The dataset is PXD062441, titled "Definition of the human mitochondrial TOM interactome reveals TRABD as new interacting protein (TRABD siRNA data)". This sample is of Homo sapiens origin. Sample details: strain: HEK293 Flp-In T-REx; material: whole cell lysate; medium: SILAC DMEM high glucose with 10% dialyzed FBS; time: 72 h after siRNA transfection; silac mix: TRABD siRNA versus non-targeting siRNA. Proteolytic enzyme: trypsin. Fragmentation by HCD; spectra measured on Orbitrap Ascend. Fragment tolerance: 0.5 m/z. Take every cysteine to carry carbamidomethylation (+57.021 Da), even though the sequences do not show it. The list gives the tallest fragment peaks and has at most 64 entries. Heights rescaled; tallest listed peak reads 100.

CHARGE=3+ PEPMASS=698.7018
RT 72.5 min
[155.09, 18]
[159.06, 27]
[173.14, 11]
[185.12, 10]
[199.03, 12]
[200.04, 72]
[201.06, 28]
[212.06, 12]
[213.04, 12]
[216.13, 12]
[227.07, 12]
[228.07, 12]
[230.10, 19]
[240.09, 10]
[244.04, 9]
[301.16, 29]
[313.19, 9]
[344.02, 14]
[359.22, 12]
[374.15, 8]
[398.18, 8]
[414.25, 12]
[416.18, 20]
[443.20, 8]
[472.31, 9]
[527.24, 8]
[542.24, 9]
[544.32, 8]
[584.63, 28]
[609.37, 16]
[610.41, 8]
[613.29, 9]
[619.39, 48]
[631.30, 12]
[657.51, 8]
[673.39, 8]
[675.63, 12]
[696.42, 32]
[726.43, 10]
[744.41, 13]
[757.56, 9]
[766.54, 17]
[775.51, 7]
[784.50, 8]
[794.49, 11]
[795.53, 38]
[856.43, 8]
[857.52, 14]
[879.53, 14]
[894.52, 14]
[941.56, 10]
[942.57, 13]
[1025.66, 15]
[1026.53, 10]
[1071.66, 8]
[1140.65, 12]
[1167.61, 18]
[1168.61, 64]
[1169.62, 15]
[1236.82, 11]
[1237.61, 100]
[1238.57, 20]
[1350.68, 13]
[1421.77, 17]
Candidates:
  ISGWTQALPDMVVSHLFGK[+8.0142]: 99%
Elemental formula: C90[13C]6H148N22[15N]2O26S
Cleavages seen: 15 of 18
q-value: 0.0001
Organism: Homo sapiens
Stretches of unproven order: I1-G3, W4-T5
Interpreted peaks: y1 at 155.09, imm W at 159.06, a2 at 173.14, y2 at 212.06, a3 at 230.10, b3-H2O at 240.09, y3 at 359.22, y7 2+ at 398.18, y4 at 472.31, b5-H2O at 527.24, y5 at 609.37, y5 isotope at 610.41, y16 3+ at 613.29, y11 2+ at 619.39, b6 at 673.39, y6 at 696.42, b7-H2O at 726.43, b7 at 744.41, y14-H2O 2+ at 766.54, y14 2+ at 775.51, y7 at 795.53, b8 at 857.52, y8 at 894.52, y9 at 1025.66, y9 isotope at 1026.53, y10 at 1140.65, y11 at 1237.61, y11 isotope at 1238.57, y12 at 1350.68, y13 at 1421.77